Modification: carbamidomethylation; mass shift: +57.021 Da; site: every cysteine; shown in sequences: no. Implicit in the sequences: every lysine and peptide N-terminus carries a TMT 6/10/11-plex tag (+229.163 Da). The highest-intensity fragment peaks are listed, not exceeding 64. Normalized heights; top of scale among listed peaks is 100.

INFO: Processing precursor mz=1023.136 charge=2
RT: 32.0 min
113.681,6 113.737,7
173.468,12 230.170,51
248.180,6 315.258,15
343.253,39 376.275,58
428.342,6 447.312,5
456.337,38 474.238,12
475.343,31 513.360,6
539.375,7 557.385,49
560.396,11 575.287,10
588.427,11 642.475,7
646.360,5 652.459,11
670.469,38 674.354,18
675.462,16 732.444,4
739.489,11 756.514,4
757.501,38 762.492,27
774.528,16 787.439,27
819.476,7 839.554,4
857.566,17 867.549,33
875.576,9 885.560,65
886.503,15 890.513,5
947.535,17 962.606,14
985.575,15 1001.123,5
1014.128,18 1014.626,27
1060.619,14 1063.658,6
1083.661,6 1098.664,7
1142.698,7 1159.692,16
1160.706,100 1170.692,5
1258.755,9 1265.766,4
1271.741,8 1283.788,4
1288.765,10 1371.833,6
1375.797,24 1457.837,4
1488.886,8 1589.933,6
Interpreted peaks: y1 +K (376.28), y2 +V (475.34), y3 +I (588.43), y4 +S (675.46), y5 +S (762.49), y6 +L (875.58), y7 +S (962.61), y8 +T (1063.66), y9 +P (1160.71), y10 +Q (1288.77), y11 +S (1375.80), y12 +L (1488.89), y13 +T (1589.93), b1 +L (343.25), b2 +L (456.34), b3 +T (557.39), b4 +L (670.47), b5 +S (757.50), b6 +Q (885.56), b8 +PT (1083.66), b9 +S (1170.69), b12 +LSS (1457.84), y6-18 (857.57), y9-18 (1142.70), y10-17 (1271.74), b3-18 (539.38), b4-18 (652.46), b5-18 (739.49), b6-18 (867.55), b10-18 (1265.77), a1 (315.26), a2 (428.34), a4 (642.48), precursor-18^2 (1014.13), precursor-17^2 (1014.63), intact tag (230.17)
Best candidate: LLTLSQPTSLSSIVK (99%)
Calculated mass: 2044.2549 Da
Explained intensity: 75%
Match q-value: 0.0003
Protein: Putative NGG1 interacting factor (CTHT_0016940, G0S2E4)
Residues: 161-175
Precursor neutral mass: 2044.257 Da

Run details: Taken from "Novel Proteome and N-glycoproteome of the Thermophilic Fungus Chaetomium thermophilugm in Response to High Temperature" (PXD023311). The specimen is from Thermochaetoides thermophila. Sample details: strain: CGMCC 3.17990; material: mycelium; medium: CCM medium; time: 3 days growth; temperature: 30, 50 and 55 °C mixed in one TMT set; fraction: 18. The digest was prepared with trypsin. Peptides were fragmented with HCD and the spectra were recorded on Q Exactive Plus.